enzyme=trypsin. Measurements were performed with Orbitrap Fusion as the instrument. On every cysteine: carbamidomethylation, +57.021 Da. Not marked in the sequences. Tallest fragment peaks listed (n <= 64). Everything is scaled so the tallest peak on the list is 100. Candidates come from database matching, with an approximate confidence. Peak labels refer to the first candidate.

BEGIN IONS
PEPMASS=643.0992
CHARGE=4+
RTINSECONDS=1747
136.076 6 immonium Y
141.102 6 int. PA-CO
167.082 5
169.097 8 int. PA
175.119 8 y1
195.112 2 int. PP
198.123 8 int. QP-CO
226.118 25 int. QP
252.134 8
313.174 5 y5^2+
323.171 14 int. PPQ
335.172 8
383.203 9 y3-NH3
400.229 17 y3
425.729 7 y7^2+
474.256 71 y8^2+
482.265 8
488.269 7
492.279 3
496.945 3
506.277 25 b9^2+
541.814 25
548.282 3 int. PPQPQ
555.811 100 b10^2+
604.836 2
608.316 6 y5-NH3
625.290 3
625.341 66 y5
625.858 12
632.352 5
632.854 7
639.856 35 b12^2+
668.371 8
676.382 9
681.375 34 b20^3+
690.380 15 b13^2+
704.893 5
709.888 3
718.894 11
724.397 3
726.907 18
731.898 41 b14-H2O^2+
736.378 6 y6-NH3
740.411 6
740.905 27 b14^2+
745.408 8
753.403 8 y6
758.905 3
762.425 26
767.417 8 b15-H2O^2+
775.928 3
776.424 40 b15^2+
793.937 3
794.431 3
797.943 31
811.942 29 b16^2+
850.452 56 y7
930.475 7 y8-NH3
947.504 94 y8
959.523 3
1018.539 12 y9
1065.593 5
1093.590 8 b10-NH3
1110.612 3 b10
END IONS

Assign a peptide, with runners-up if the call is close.
1. RRQPVPGGYVPATTAAPPQPQPQR (very high)

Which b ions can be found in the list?
b9, b10, b12, b13, b14, b15, b16 and b20.

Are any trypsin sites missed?
Missed cleavages: 2; C-terminal to R1 and R2.

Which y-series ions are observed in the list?
y1, y3, y5, y6, y7, y8 and y9.

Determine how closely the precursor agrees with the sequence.
Expected m/z 643.0991; deviation +0.1 ppm.